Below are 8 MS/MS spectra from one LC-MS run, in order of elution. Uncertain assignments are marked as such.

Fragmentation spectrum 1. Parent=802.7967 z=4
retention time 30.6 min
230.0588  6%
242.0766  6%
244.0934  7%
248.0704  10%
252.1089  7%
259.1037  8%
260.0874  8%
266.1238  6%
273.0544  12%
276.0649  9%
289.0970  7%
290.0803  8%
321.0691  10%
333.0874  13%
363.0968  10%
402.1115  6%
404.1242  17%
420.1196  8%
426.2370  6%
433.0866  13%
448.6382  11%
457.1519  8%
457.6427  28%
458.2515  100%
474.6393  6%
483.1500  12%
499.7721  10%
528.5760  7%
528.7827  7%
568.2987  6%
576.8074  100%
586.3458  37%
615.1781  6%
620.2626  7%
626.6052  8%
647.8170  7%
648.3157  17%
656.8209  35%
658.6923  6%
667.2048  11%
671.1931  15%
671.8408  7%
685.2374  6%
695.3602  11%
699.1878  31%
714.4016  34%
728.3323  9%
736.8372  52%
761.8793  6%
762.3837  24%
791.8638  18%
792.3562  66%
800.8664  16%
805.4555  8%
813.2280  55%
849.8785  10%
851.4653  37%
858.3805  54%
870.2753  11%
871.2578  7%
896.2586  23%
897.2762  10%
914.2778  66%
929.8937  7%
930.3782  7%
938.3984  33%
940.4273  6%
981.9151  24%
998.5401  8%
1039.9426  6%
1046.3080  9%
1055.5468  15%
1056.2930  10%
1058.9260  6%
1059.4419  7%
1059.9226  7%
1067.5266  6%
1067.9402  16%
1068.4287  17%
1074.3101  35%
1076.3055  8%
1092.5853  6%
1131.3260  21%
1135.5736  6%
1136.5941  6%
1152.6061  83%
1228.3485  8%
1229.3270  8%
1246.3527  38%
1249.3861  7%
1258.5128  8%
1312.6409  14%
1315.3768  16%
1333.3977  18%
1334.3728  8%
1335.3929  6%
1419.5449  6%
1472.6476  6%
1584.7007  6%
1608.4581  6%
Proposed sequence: C[+39.9949]EC[+57.0215]EHNTC[+57.0215]GDSC[+57.0215]DQC[+57.0215]C[+57.0215]PGFHQKPWR
ID confidence: 75%
Fragment annotation:
458.2515,y(3)
586.3458,y(4)
714.4016,y(5)
851.4653,y(6)
426.2370,y(6)^2
998.5401,y(7)
499.7721,y(7)^2
1055.5468,y(8)
1152.6061,y(9)
576.8074,y(9)^2
1312.6409,y(10)
656.8209,y(10)^2
736.8372,y(11)^2
800.8664,y(12)^2
858.3805,y(13)^2
938.3984,y(14)^2
981.9151,y(15)^2
1067.9402,y(17)^2
273.0544,b(2)
433.0866,b(3)
699.1878,b(5)
813.2280,b(6)
914.2778,b(7)
457.6427,b(7)^2
1074.3101,b(8)
1131.3260,b(9)
1246.3527,b(10)
1333.3977,b(11)
667.2048,b(11)^2
1608.4581,b(13)
1135.5736,y(9)-NH3
568.2987,y(9)-NH3^2
648.3157,y(10)-NH3^2
728.3323,y(11)-NH3^2
792.3562,y(12)-NH3^2
849.8785,y(13)-NH3^2
929.8937,y(14)-NH3^2
1058.9260,y(17)-H2O^2
896.2586,b(7)-H2O
448.6382,b(7)-H2O^2
1056.2930,b(8)-H2O
1228.3485,b(10)-H2O
1229.3270,b(10)-NH3
615.1781,b(10)-NH3^2
1315.3768,b(11)-H2O
658.6923,b(11)-NH3^2
671.1931,a(5)
1046.3080,a(8)
230.0588,internal SC[+57.0215]-H2O
242.0766,internal GDS-H2O
244.0934,internal DQ
248.0704,internal SC[+57.0215]
252.1089,internal HN
260.0874,internal GDS
266.1238,internal HQ
276.0649,internal C[+57.0215]D
289.0970,internal QC[+57.0215]
290.0803,internal EC[+57.0215]
321.0691,internal C[+57.0215]C[+57.0215]
333.0874,internal C[+57.0215]GD
363.0968,internal DSC[+57.0215]
404.1242,internal C[+57.0215]DQ
420.1196,internal C[+57.0215]GDS
695.3602,internal PGFHQK

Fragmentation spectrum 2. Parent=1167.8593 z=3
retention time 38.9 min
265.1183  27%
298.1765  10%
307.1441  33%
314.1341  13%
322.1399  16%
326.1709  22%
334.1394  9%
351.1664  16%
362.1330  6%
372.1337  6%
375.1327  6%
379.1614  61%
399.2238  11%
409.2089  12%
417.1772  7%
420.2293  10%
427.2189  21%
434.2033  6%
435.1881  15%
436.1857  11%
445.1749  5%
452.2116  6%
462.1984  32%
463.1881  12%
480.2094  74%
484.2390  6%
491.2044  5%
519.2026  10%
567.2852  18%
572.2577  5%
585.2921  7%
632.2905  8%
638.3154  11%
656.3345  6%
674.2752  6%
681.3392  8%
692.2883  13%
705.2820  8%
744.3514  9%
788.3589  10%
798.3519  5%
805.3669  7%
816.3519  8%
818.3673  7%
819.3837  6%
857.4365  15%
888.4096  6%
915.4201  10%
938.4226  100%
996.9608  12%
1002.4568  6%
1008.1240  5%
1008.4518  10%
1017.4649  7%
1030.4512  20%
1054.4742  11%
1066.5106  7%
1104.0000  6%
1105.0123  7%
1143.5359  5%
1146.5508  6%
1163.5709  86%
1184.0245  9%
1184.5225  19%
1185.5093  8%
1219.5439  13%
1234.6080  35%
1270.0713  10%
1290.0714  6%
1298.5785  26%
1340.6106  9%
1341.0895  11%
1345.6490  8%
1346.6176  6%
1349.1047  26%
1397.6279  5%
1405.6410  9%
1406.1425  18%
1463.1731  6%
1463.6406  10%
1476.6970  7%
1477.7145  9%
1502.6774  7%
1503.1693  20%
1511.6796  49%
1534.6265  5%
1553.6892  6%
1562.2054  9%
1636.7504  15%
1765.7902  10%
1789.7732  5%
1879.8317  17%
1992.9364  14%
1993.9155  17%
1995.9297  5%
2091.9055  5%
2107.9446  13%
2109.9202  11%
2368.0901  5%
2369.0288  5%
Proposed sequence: [+57.0215]-TGYTPDITGTAC[+57.0215]VDLNEC[+57.0215]NQAPKPC[+57.0215]NFIC[+57.0215]K
ID confidence: 70%
Fragment annotation:
307.1441,y(2)
420.2293,y(3)
681.3392,y(5)
938.4226,y(7)
1066.5106,y(8)
1163.5709,y(9)
1234.6080,y(10)
1476.6970,y(12)
1636.7504,y(13)
1765.7902,y(14)
1879.8317,y(15)
1992.9364,y(16)
996.9608,y(16)^2
2107.9446,y(17)
1054.4742,y(17)^2
1104.0000,y(18)^2
1184.0245,y(19)^2
1219.5439,y(20)^2
1270.0713,y(21)^2
1298.5785,y(22)^2
1349.1047,y(23)^2
1405.6410,y(24)^2
1463.1731,y(25)^2
1511.6796,y(26)^2
1562.2054,y(27)^2
379.1614,b(3)
480.2094,b(4)
692.2883,b(6)
805.3669,b(7)
1146.5508,y(9)-NH3
1345.6490,y(11)-NH3
1290.0714,y(22)-NH3^2
1502.6774,y(26)-H2O^2
1503.1693,y(26)-NH3^2
1553.6892,y(27)-NH3^2
462.1984,b(4)-H2O
674.2752,b(6)-H2O
888.4096,b(8)-H2O
351.1664,a(3)
452.2116,a(4)
265.1183,internal YT
314.1341,internal TPD
322.1399,internal GYT
326.1709,internal PDI
372.1337,internal PC[+57.0215]N
375.1327,internal C[+57.0215]VD
427.2189,internal TPDI
484.2390,internal PDITG
519.2026,internal PC[+57.0215]NF
585.2921,internal PDITGT
632.2905,internal PC[+57.0215]NFI
744.3514,internal PKPC[+57.0215]NF
1184.5225,y(19)^2 13C
1406.1425,y(24)^2 13C

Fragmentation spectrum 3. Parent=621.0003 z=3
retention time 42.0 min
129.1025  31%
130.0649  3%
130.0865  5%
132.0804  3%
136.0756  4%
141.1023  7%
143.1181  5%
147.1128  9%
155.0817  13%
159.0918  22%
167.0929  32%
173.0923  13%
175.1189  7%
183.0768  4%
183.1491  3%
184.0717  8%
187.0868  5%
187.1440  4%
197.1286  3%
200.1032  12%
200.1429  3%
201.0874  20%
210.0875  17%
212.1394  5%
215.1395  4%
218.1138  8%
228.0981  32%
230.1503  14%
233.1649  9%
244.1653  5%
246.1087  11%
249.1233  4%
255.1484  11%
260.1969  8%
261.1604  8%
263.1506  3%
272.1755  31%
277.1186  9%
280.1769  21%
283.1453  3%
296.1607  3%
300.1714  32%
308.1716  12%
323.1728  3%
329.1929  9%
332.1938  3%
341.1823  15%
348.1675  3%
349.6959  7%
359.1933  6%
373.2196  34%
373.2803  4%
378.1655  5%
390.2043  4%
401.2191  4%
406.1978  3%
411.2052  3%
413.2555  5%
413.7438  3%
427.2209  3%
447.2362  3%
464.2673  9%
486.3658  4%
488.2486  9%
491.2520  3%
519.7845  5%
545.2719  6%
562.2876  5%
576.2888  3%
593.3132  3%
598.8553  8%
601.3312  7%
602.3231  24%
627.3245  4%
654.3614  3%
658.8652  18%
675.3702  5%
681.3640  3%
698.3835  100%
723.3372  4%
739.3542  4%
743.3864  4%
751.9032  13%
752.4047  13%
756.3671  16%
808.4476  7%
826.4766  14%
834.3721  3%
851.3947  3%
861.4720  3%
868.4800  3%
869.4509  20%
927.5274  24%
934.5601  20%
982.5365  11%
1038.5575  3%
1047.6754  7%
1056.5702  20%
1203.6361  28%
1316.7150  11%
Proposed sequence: [+57.0215]-STLWLFETKPLDTPR
ID confidence: 70%
Fragment annotation:
175.1189,y(1)
272.1755,y(2)
373.2196,y(3)
488.2486,y(4)
601.3312,y(5)
698.3835,y(6)
349.6959,y(6)^2
826.4766,y(7)
413.7438,y(7)^2
927.5274,y(8)
464.2673,y(8)^2
1056.5702,y(9)
1203.6361,y(10)
602.3231,y(10)^2
1316.7150,y(11)
658.8652,y(11)^2
751.9032,y(12)^2
808.4476,y(13)^2
246.1087,b(2)
359.1933,b(3)
545.2719,b(4)
255.1484,y(2)-NH3
681.3640,y(6)-NH3
1038.5575,y(9)-H2O
519.7845,y(9)-H2O^2
593.3132,y(10)-H2O^2
743.3864,y(12)-NH3^2
228.0981,b(2)-H2O
341.1823,b(3)-H2O
218.1138,a(2)
187.1440,internal TL-CO
197.1286,internal TL-H2O
212.1394,internal TK-H2O
215.1395,internal TL
230.1503,internal TK
233.1649,internal LF-CO
249.1233,internal FE-CO
261.1604,internal LF
277.1186,internal FE
300.1714,internal LW
378.1655,internal FET
390.2043,internal LFE
401.2191,internal TLW
413.2555,internal LWL
427.2209,internal PLDT
447.2362,internal WLF
491.2520,internal LFET
159.0918,Imm-W
752.4047,y(12)^2 13C

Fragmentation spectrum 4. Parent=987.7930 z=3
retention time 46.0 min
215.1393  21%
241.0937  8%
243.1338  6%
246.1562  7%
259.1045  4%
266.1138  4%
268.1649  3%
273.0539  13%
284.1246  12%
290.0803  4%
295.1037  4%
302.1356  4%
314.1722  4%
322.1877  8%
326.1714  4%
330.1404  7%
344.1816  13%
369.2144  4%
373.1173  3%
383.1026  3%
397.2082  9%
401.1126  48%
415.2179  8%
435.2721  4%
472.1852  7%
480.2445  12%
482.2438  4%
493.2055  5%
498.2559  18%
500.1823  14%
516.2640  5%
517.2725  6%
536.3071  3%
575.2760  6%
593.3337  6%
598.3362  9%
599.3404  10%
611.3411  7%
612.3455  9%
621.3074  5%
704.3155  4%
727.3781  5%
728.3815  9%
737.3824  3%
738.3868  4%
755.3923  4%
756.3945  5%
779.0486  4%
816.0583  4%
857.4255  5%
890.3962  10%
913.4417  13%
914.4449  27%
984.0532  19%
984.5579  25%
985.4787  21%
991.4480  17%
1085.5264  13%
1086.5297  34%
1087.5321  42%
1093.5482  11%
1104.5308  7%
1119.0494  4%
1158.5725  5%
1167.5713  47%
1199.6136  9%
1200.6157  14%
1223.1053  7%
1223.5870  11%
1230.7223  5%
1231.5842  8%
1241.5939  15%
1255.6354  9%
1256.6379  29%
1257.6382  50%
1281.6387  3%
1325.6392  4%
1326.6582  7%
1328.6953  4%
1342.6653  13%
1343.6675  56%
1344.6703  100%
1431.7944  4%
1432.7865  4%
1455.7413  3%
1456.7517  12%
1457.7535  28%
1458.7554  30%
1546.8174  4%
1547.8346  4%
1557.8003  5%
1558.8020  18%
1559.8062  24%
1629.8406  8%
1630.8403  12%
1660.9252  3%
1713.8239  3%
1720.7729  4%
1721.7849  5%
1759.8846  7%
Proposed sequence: C[+39.9949]EQVQPGYFRPFLDHLTWEAEEAR
ID confidence: 75%
Fragment annotation:
246.1562,y(2)
575.2760,y(5)
704.3155,y(6)
890.3962,y(7)
991.4480,y(8)
1104.5308,y(9)
1241.5939,y(10)
621.3074,y(10)^2
1713.8239,y(14)
857.4255,y(14)^2
1119.0494,y(18)^2
1167.5713,y(19)^2
1231.5842,y(20)^2
273.0539,b(2)
401.1126,b(3)
500.1823,b(4)
1720.7729,b(14)
1086.5297,y(9)-H2O
1223.5870,y(10)-H2O
1158.5725,y(19)-H2O^2
383.1026,b(3)-H2O
373.1173,a(3)
472.1852,a(4)
1087.5321,y(9)-H2O 13C
1721.7849,b(14) 13C

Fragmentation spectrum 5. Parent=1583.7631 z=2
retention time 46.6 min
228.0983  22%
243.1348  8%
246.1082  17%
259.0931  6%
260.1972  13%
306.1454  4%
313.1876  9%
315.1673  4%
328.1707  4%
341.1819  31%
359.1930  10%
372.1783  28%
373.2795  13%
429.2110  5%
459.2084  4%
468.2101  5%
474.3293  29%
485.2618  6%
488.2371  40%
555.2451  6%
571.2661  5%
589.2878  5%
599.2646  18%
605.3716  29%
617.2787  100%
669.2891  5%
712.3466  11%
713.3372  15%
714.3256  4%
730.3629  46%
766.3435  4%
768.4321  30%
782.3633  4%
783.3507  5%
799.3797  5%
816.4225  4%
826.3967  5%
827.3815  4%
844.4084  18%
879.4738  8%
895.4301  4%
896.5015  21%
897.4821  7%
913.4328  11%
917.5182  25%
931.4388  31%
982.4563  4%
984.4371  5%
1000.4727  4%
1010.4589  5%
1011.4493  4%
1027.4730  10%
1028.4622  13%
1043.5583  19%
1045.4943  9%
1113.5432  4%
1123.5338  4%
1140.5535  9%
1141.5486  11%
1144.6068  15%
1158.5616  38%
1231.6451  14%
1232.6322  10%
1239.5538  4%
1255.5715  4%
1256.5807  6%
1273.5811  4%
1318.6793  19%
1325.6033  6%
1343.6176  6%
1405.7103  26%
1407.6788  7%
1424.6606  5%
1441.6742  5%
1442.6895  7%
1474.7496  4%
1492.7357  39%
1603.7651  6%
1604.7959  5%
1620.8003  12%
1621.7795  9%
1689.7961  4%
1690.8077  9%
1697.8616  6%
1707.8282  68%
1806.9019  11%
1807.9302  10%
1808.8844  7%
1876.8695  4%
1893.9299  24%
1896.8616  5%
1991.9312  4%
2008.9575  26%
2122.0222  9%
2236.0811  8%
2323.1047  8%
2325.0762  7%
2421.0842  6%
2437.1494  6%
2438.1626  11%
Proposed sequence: [+57.0215]-TSIEELNSNIDSVSQSSSSTFQYMTLLK
ID confidence: 70%
Fragment annotation:
260.1972,y(2)
373.2795,y(3)
474.3293,y(4)
605.3716,y(5)
768.4321,y(6)
896.5015,y(7)
1043.5583,y(8)
1144.6068,y(9)
1231.6451,y(10)
1318.6793,y(11)
1405.7103,y(12)
1492.7357,y(13)
1620.8003,y(14)
1707.8282,y(15)
1806.9019,y(16)
1893.9299,y(17)
2008.9575,y(18)
2122.0222,y(19)
2236.0811,y(20)
2323.1047,y(21)
2437.1494,y(22)
246.1082,b(2)
359.1930,b(3)
488.2371,b(4)
617.2787,b(5)
730.3629,b(6)
844.4084,b(7)
931.4388,b(8)
1045.4943,b(9)
1158.5616,b(10)
1273.5811,b(11)
879.4738,y(7)-NH3
1474.7496,y(13)-H2O
1603.7651,y(14)-NH3
1689.7961,y(15)-H2O
1690.8077,y(15)-NH3
895.4301,y(16)-NH3^2
1991.9312,y(18)-NH3
228.0983,b(2)-H2O
341.1819,b(3)-H2O
599.2646,b(5)-H2O
712.3466,b(6)-H2O
826.3967,b(7)-H2O
827.3815,b(7)-NH3
913.4328,b(8)-H2O
1027.4730,b(9)-H2O
1028.4622,b(9)-NH3
1140.5535,b(10)-H2O
1141.5486,b(10)-NH3
1255.5715,b(11)-H2O
1256.5807,b(11)-NH3
1343.6176,b(12)-NH3
1441.6742,b(13)-H2O
1442.6895,b(13)-NH3
589.2878,a(5)
243.1348,internal IE
259.0931,internal EE
315.1673,internal LNS
372.1783,internal IEE
429.2110,internal LNSN
459.2084,internal SIEE
485.2618,internal IEEL
2438.1626,y(22) 13C

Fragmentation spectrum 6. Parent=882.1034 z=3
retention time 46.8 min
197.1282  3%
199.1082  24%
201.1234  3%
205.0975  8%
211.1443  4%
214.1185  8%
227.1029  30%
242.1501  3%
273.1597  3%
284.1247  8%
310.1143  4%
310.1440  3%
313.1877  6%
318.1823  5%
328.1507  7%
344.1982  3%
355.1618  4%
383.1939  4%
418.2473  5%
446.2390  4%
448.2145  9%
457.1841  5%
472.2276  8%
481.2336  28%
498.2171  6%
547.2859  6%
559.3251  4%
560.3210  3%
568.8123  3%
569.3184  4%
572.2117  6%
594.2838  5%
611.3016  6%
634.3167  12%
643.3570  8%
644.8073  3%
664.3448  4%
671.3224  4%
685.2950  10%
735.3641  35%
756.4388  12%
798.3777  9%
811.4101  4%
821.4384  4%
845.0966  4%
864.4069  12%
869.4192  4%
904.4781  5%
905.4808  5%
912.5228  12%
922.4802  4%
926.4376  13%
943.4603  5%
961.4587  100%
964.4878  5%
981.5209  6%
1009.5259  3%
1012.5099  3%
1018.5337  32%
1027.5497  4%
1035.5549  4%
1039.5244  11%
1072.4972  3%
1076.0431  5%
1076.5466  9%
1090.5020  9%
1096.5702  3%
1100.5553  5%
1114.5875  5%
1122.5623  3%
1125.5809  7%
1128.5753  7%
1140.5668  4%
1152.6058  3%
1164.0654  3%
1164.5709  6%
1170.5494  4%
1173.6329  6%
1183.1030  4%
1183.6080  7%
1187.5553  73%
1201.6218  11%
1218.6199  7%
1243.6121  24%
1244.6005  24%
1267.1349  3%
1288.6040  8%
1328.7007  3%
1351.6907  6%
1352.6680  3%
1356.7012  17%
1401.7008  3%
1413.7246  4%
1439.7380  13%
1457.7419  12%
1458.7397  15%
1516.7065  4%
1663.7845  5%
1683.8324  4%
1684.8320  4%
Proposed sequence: GFLGALLDH[+57.0215]FDITPEPETSVTGDR
ID confidence: 70%
Fragment annotation:
448.2145,y(4)
547.2859,y(5)
634.3167,y(6)
735.3641,y(7)
864.4069,y(8)
961.4587,y(9)
481.2336,y(9)^2
1090.5020,y(10)
1187.5553,y(11)
594.2838,y(11)^2
1288.6040,y(12)
644.8073,y(12)^2
1401.7008,y(13)
1516.7065,y(14)
1663.7845,y(15)
1164.0654,y(21)^2
205.0975,b(2)
318.1823,b(3)
446.2390,b(5)
559.3251,b(6)
981.5209,b(9)
1128.5753,b(10)
1243.6121,b(11)
1356.7012,b(12)
1457.7419,b(13)
1683.8324,b(15)
943.4603,y(9)-H2O
472.2276,y(9)-H2O^2
1072.4972,y(10)-H2O
1439.7380,b(13)-H2O
1140.5668,b(21)-H2O^2
418.2473,a(5)
1328.7007,a(12)
199.1082,internal TP
201.1234,internal VT
227.1029,internal PE
242.1501,internal LGA
310.1143,internal DH[+57.0215]
328.1507,internal TPE
457.1841,internal DH[+57.0215]F
572.2117,internal DH[+57.0215]FD
1164.5709,y(21)^2 13C
1458.7397,b(13) 13C
1684.8320,b(15) 13C

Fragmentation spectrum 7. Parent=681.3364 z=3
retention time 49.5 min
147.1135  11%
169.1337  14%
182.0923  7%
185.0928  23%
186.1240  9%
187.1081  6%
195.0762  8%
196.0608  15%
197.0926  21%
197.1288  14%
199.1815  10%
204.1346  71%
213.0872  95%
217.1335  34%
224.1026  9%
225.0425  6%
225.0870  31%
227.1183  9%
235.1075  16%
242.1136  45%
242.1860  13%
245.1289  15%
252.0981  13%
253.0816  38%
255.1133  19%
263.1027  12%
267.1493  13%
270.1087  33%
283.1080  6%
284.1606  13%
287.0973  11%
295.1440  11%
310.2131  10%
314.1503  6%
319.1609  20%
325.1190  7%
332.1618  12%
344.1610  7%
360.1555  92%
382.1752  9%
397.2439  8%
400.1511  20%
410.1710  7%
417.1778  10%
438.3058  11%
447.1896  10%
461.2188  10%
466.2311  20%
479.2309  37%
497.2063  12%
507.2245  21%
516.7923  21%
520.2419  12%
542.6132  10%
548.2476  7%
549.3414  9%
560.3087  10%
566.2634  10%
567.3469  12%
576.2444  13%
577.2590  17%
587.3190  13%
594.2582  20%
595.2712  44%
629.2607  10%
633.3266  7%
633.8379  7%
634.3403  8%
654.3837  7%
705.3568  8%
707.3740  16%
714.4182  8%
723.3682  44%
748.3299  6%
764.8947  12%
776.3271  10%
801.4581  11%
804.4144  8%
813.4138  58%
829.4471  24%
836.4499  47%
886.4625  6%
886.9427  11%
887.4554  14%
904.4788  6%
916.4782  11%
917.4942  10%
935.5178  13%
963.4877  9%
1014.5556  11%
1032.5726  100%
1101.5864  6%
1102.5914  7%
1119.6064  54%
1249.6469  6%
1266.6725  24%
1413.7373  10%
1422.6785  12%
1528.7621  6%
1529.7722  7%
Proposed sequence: [+57.0215]-DPFPDFFSPVLKEFDGK
ID confidence: 50%
Next best: D[+57.0215]PFPDFFSPVLKEFDGK (5%)
Fragment annotation, assuming the first:
147.1135,y(1)
204.1346,y(2)
319.1609,y(3)
466.2311,y(4)
595.2712,y(5)
723.3682,y(6)
836.4499,y(7)
935.5178,y(8)
1032.5726,y(9)
516.7923,y(9)^2
1119.6064,y(10)
560.3087,y(10)^2
1266.6725,y(11)
633.8379,y(11)^2
1413.7373,y(12)
707.3740,y(12)^2
1528.7621,y(13)
764.8947,y(13)^2
813.4138,y(14)^2
542.6132,y(14)^3
886.9427,y(15)^2
270.1087,b(2)
417.1778,b(3)
629.2607,b(5)
776.3271,b(6)
186.1240,y(2)-H2O
187.1081,y(2)-NH3
577.2590,y(5)-H2O
705.3568,y(6)-H2O
1014.5556,y(9)-H2O
1101.5864,y(10)-H2O
1102.5914,y(10)-NH3
1249.6469,y(11)-NH3
804.4144,y(14)-H2O^2
252.0981,b(2)-H2O
242.1136,a(2)
748.3299,a(6)
169.1337,internal PV-CO
185.0928,internal SP
197.1288,internal PV
213.0872,internal PD
217.1335,internal PF-CO
235.1075,internal FS
242.1860,internal LK
245.1289,internal PF
263.1027,internal DF
267.1493,internal FF-CO
284.1606,internal SPV
295.1440,internal FF
310.2131,internal PVL
314.1503,internal FSP-H2O
332.1618,internal FSP
360.1555,internal FPD
382.1752,internal FFS
397.2439,internal SPVL
410.1710,internal DFF
438.3058,internal PVLK
479.2309,internal FFSP
497.2063,internal DFFS
507.2245,internal FPDF
520.2419,internal KEFD
567.3469,internal PVLKE
594.2582,internal PDFFS
714.4182,internal PVLKEF
634.3403,y(11)^2 13C
1529.7722,y(13) 13C

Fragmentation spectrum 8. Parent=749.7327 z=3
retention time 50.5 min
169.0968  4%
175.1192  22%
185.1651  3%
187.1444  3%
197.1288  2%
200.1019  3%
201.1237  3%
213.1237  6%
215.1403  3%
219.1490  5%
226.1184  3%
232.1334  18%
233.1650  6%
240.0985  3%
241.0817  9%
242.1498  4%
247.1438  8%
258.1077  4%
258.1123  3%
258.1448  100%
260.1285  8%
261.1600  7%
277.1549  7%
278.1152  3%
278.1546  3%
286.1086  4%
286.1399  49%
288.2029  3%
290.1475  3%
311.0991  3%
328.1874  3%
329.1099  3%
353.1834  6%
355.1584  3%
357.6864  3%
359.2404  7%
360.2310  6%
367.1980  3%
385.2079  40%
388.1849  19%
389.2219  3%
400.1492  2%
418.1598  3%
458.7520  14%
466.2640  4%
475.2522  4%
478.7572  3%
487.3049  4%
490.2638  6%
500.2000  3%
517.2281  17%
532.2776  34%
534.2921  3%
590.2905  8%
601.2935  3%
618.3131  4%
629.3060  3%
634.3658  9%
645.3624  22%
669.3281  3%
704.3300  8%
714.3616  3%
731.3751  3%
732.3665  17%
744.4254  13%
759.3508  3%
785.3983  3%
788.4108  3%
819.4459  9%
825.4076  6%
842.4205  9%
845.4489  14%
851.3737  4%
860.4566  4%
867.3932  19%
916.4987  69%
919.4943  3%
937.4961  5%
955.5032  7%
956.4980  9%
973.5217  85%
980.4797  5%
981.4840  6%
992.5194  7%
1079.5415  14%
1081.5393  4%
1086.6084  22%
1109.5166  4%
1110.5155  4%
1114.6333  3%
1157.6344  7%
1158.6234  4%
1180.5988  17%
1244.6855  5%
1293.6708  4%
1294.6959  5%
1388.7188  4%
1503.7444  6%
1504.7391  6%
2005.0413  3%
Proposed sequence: [+57.0215]-DIVFLVDGSSALGPANFQAIR
ID confidence: 70%
Fragment annotation:
175.1192,y(1)
288.2029,y(2)
359.2404,y(3)
487.3049,y(4)
634.3658,y(5)
819.4459,y(7)
916.4987,y(8)
458.7520,y(8)^2
973.5217,y(9)
1086.6084,y(10)
1157.6344,y(11)
1244.6855,y(12)
1388.7188,y(14)
1503.7444,y(15)
286.1399,b(2)
385.2079,b(3)
532.2776,b(4)
645.3624,b(5)
744.4254,b(6)
731.3751,y(6)-NH3
956.4980,y(9)-NH3
478.7572,y(9)-NH3^2
367.1980,b(3)-H2O
258.1448,a(2)
169.0968,internal PA
200.1019,internal QA
219.1490,internal VF-CO
226.1184,internal GPA
233.1650,internal FL-CO
242.1498,internal ALG
247.1438,internal VF
261.1600,internal FL
328.1874,internal LVD
360.2310,internal IVF
475.2522,internal FLVD
629.3060,internal PANFQA
1504.7391,y(15) 13C

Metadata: The origin of the sample is Sus scrofa domesticus. Decellularized porcine heart extracellular matrix (HEM) hydrogel, used as a scaffold for engineered human cardiac tissues, was profiled by bottom-up proteomics. The design tests reproducibility across production batches from one donor (A#1–A#3) and across different donor hearts (A, B, C). Porcine hearts decellularized and processed to ECM hydrogel; bottom-up proteomics digestion; LC-MS/MS on Q Exactive HF. Recorded for this sample: material: decellularized heart extracellular matrix hydrogel. Digestion was done with trypsin. Measured on Q Exactive HF (HCD).